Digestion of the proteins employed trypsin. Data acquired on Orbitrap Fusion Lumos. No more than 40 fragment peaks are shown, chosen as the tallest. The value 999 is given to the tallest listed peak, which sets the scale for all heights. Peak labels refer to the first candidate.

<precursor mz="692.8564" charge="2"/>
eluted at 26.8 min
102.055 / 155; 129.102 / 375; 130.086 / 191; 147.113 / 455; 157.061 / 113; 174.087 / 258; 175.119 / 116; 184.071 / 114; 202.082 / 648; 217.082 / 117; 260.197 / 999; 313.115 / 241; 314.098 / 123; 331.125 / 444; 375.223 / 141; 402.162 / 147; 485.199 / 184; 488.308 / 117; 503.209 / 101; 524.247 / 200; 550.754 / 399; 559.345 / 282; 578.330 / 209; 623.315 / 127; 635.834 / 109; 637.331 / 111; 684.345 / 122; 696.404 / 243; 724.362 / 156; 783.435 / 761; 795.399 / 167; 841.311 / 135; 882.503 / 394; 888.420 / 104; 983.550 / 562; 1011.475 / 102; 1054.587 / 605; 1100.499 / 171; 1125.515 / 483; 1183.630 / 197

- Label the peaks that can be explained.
  102.055 → imm E
129.102 → y1-H2O+
130.086 → y1-NH3+
147.113 → y1+
174.087 → a2+
184.071 → b2-H2O+
202.082 → b2+
217.082 → int SE
260.197 → y2+
313.115 → b3-H2O+
314.098 → b3-NH3+
331.125 → b3+
375.223 → y3+
402.162 → b4+
485.199 → b5-H2O+
488.308 → y4+
503.209 → b5+
559.345 → y5+
635.834 → y12++
684.345 → prec-NH3++
696.404 → y6+
783.435 → y7+
882.503 → y8+
983.550 → y9+
1054.587 → y10+
1125.515 → b11+
1183.630 → y11+

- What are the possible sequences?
  NSEATVSHALDIK
Confidence: confident